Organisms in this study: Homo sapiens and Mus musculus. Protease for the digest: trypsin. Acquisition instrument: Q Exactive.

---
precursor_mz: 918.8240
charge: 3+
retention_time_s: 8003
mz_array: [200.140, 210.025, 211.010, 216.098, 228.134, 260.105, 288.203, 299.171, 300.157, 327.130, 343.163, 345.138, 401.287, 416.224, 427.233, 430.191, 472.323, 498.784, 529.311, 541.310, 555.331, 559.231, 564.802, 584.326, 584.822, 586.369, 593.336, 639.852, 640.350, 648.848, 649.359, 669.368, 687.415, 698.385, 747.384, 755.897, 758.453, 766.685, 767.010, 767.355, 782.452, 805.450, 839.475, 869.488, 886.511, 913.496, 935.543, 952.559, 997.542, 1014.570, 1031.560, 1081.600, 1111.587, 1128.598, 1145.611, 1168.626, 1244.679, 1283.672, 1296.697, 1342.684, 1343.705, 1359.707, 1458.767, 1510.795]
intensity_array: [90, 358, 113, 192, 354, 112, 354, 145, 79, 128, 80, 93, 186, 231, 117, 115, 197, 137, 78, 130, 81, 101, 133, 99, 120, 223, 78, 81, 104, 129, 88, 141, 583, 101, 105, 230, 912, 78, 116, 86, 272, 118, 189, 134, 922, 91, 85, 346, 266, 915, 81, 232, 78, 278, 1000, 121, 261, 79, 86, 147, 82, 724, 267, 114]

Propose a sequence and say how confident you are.
INAQKNLGIESQVDVMQQATNAILR
Estimated confidence: firm
Other contenders: -

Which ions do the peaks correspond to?
mz,ion
200.140,a2
216.098,internal SQ
228.134,b2
260.105,internal MQ
288.203,y2
299.171,b3
300.157,internal GIE
327.130,internal ESQ-H2O
343.163,internal QVD
345.138,internal ESQ
401.287,y3
427.233,b4
430.191,internal SQVD
472.323,y4
498.784,y9-H2O(2+)
541.310,b10(2+)
555.331,b5
584.822,b11(2+)
586.369,y5
648.848,b12(2+)
669.368,b6
687.415,y6
698.385,b13(2+)
747.384,b14-NH3(2+)
755.897,b14(2+)
758.453,y7
782.452,b7
839.475,b8
869.488,y8-NH3
886.511,y8
952.559,b9
997.542,y9-NH3
1014.570,y9
1081.600,b10
1145.611,y10
1168.626,b11
1244.679,y11
1296.697,b12
1342.684,y12-NH3
1359.707,y12
1458.767,y13
1510.795,b14

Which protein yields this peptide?
Probable ATP-dependent RNA helicase DDX46 (Ddx46, Q569Z5, Mus musculus), residues 859 to 883.

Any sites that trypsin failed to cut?
No cut occurred after K5, so the count is 1.

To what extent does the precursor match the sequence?
Compared with the calculated m/z (918.8237), the error amounts to +0.3 ppm.

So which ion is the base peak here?
m/z 1145.611 corresponds to y10, i.e. the last 10 residues (MQQATNAILR), charge 1+.